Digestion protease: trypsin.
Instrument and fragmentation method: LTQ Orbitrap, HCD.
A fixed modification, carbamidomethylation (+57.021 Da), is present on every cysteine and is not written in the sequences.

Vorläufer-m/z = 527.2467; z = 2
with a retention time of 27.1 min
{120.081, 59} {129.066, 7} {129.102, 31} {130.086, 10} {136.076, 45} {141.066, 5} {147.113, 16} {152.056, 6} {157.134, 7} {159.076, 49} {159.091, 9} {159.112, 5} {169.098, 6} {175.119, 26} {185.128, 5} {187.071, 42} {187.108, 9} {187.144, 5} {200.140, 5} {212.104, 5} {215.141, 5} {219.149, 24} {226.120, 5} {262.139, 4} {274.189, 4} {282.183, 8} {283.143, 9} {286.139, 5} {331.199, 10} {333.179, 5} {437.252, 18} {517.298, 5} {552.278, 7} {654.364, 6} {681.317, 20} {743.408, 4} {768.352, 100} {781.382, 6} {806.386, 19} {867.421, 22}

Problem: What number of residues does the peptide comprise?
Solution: 9 residues long.

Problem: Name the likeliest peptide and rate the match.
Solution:
* DAVSEDYVR: very high, 99%

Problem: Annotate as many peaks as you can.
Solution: 136.076 (immonium Y), 159.076 (a(2)), 159.112 (internal VS-CO), 169.098 (internal VS-H2O), 175.119 (y(1)), 187.071 (b(2)), 187.108 (internal VS), 274.189 (y(2)), 286.139 (b(3)), 437.252 (y(3)), 552.278 (y(4)), 681.317 (y(5)), 768.352 (y(6)), 867.421 (y(7))

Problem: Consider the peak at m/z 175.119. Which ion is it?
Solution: Identity of m/z 175.119: y(1) - the last residue (R), charge 1+.

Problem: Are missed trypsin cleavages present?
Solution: There are none.

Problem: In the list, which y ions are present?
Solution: y1, y2, y3, y4, y5, y6 and y7.

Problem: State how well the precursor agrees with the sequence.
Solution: Error +1.3 ppm vs. calculated m/z 527.2460.